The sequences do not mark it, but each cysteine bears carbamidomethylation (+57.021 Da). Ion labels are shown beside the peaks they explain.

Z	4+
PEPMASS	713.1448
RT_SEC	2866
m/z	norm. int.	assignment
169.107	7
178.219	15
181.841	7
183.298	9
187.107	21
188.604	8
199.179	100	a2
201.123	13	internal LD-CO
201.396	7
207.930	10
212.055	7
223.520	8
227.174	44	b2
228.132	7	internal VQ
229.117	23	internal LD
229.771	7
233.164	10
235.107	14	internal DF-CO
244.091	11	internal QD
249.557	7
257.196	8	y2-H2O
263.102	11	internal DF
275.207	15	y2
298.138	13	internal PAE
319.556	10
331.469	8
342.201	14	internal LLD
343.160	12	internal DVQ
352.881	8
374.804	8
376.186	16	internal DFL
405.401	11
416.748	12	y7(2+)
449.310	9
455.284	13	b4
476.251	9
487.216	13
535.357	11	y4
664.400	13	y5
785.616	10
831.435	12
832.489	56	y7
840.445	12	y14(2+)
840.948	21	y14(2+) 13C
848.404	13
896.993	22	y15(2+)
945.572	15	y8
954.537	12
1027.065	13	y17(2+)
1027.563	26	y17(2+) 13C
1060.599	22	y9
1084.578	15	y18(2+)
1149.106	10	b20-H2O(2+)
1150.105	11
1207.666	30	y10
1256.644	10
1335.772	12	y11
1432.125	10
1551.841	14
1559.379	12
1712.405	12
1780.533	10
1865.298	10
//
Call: LLLDVQDFLIENTKFDLPAEFLKK
Est. probability: 99%
Other possibilities: none
Chemical formula: C135H213N29O38; Theoretical neutral mass: 2848.5626 Da; Precursor error: -4.4 ppm; Backbone bonds with an ion: 14 of 23; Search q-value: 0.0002; Species: Flavobacterium johnsoniae; Residues the ladder does not order: L3-D4, V5-Q6, F8-L9, E11-T13, P18-A19, F21-L22

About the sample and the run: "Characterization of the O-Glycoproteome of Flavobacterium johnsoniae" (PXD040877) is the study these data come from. Organism: Flavobacterium johnsoniae UW101. Recorded for this sample: strain: UW101; material: soluble fraction; extract: SDS-PAGE gel bands, trypsin digest. The sample was digested using trypsin. Which instrument? Orbitrap Fusion Lumos.